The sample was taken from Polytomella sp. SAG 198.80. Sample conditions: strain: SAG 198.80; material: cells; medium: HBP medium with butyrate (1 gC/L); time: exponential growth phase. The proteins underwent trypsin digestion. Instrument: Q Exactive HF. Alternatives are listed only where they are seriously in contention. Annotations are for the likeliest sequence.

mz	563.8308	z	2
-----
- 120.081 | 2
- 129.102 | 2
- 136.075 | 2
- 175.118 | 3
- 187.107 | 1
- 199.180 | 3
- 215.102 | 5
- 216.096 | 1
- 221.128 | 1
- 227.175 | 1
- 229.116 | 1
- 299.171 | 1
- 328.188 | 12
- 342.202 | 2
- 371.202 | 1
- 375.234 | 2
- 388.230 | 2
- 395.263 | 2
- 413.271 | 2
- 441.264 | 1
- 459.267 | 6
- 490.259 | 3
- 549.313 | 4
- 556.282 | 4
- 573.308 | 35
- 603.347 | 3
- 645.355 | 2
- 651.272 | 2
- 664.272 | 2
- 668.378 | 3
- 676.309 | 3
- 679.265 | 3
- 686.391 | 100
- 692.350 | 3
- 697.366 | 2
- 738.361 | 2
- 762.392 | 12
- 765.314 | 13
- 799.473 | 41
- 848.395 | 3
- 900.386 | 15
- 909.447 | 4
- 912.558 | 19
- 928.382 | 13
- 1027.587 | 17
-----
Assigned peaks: {"y1 +R": 175.118, "y4 +AAA": 388.230, "y5 +A": 459.267, "y6 +N": 573.308, "y7 +I": 686.391, "y8 +I": 799.473, "y9 +L": 912.558, "y10 +D": 1027.587, "b2 +VD": 215.102, "b3 +L": 328.188, "b4 +I": 441.264, "y4-NH3": 371.202, "y6-NH3": 556.282, "a2": 187.107, "a4": 413.271, "internal LI-CO": 199.180, "internal LI": 227.175, "internal DL": 229.116, "internal INA": 299.171, "internal DLI": 342.202}
Best match: VDLIINAAAAR (near certain)
PTMs: none; Elemental formula: C49H87N15O15; Calculated monoisotopic mass: 1125.6506 Da; Matched intensity: 71%; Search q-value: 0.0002; Residues the ladder does not order: none